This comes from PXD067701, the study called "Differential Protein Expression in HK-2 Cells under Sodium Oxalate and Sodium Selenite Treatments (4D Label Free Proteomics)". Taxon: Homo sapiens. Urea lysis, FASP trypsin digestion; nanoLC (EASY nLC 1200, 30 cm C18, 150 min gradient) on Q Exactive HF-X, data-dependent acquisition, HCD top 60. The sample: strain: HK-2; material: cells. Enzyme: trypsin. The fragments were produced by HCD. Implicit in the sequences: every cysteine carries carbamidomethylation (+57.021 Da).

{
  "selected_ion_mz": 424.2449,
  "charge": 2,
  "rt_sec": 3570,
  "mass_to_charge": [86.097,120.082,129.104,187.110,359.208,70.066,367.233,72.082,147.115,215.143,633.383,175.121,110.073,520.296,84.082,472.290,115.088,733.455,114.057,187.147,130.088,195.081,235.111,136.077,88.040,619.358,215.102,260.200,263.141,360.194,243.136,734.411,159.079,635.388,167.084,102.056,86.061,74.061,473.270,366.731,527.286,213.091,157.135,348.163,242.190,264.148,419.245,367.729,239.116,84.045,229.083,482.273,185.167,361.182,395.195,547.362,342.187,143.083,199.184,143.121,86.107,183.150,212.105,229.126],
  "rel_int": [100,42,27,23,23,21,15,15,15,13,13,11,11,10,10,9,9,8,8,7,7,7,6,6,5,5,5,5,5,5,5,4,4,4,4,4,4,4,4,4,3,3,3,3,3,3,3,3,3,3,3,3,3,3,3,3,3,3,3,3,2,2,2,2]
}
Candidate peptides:
* DVLTMLR (medium, 65%)
* something unlisted (very low, 35%)
Precursor neutral mass: 846.475 Da
Annotation:
* 72.082 = V immonium
* 74.061 = T immonium
* 86.097 = L/I immonium
* 88.040 = a1
* 175.121 = y1
* 187.110 = a2
* 215.102 = b2
* 366.731 = y6^2
* 419.245 = y3
* 520.296 = y4
* 633.383 = y5